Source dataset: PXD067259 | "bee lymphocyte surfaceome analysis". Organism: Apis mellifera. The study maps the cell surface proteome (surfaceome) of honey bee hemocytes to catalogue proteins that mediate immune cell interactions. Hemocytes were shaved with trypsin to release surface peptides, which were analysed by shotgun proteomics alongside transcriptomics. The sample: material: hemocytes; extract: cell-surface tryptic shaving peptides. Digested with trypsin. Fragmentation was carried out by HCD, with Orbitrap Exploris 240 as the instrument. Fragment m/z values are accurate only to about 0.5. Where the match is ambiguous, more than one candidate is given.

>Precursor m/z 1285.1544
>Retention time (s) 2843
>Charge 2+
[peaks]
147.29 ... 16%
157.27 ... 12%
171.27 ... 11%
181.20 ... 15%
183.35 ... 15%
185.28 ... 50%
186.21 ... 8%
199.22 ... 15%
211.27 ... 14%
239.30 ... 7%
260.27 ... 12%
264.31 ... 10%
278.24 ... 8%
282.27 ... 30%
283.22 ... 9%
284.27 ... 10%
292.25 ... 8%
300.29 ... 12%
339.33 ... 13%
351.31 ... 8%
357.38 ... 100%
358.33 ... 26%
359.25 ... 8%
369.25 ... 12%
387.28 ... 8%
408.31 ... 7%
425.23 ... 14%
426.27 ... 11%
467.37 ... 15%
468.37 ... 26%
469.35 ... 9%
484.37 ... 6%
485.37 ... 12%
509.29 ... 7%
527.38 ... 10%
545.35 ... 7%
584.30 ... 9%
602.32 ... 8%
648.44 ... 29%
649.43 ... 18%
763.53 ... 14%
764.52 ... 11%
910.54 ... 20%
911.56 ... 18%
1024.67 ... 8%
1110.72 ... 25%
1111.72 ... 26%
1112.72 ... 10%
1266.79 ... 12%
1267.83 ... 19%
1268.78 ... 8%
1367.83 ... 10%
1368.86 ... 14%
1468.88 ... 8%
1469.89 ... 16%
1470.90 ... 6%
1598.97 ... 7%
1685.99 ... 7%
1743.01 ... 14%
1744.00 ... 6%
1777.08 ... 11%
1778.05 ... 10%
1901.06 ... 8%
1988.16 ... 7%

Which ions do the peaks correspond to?
y1 +K 147.29 | y2 +L 260.27 | y3 +P 357.38 | y4 +Q 485.37 | y5 +Y 648.44 | y6 +D 763.53 | y7 +F 910.54 | y9 +SI 1110.72 | y11 +GV 1266.79 | y12 +T 1367.83 | y13 +T 1468.88 | b2 +IA 185.28 | b3 +V 284.27 | y3-H2O 339.33 | y4-H2O 467.37 | y4-NH3 468.37 | a2 157.27 | y3 M+1 358.33 | y4-NH3 M+1 469.35

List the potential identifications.
IAVPTTSGTGSETTGVSIFDYQPLK
Assignment confidence: 0.99
Other contenders: none in contention

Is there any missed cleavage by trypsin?
Zero missed sites.

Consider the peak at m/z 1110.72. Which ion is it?
That's y9 at m/z 1110.72, in other words the last 9 residues (SIFDYQPLK), charge 1+.